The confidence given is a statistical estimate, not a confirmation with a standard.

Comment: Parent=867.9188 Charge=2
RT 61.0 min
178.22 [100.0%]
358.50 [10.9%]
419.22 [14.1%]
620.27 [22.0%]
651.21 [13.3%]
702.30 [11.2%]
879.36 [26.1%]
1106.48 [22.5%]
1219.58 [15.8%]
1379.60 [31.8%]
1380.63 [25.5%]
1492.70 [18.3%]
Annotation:
620.27	y6
702.30	y7-NH3
879.36	y8
1106.48	y10
1219.58	y11
1379.60	y12
1492.70	y13
Assignment: K[+114.0429]LC[+57.0215]LNIC[+57.0215]VGESGDR
Confidence: 0.90
Alternative assignments: none close
Mods: a diglycine remnant of ubiquitin on K1, carbamidomethylation on C3 and carbamidomethylation on C7 | Formula: C69H119N23O25S2 | Cleavages seen: 6 of 13 | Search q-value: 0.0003 | Protein's organism: Homo sapiens | Precursor neutral mass: 1733.823 Da

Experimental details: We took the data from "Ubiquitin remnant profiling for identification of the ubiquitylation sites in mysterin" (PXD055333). The sample was taken from Homo sapiens. Experimental condition: strain: HEK293T; material: cells; genotype: mysterin RING finger and RZ finger mutant (H4014N/H4509A) overexpression; extract: K-ε-GG ubiquitin remnant peptide enrichment. The protein sample was treated with trypsin for digestion. Mass spectrometer Orbitrap Fusion Lumos, fragmentation HCD.